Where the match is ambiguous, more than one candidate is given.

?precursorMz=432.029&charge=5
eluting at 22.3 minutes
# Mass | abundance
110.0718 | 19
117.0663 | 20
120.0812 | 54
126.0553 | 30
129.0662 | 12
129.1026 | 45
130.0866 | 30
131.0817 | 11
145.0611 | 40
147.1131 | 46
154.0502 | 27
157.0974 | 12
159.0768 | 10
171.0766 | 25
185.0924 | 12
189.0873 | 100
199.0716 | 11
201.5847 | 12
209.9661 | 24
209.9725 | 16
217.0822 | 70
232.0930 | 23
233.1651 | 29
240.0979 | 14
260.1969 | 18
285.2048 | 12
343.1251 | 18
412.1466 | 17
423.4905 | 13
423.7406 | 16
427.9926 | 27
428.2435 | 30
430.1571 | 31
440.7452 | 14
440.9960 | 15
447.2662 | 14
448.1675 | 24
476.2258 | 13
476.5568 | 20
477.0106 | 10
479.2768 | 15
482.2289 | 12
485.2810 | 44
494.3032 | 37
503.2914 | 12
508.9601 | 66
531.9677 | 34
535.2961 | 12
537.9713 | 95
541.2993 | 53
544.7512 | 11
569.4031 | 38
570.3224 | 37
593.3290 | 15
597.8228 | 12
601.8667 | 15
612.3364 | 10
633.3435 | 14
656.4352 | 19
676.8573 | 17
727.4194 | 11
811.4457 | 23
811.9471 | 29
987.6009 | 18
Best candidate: SESGSPSAGGHSKPPHSPLVLK [99%]
Elemental formula: C93H150N28O31
Calculated mass: 2155.1022 Da
Intensity explained: 59%
Taxon: Homo sapiens
Peaks accounted for: 110.07: immonium H, 117.07: internal-SG-CO, 129.07: internal-AG, 129.10: y1-H2O, 130.09: y1-NH3, 131.08: internal-SA-CO, 145.06: internal-SG, 147.11: y1, 157.10: internal-SP-CO, 159.08: internal-SA, 185.09: internal-SP, 189.09: a2, 199.07: b2-H2O, 217.08: b2, 232.09: internal-SGS, 260.20: y2, 285.20: y5++, 343.13: b4-H2O, 430.16: b5-H2O, 447.27: y12+++, 448.17: b5, 485.28: y14+++, 494.30: y9++, 508.96: y15+++, 537.97: y16+++, 569.40: y5, 570.32: y17+++, 601.87: y11++, 656.44: y6, 727.42: y14++, 987.60: y9

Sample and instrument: The biological source of the sample is Homo sapiens. Protein cleavage by trypsin. Acquired with HCD fragmentation.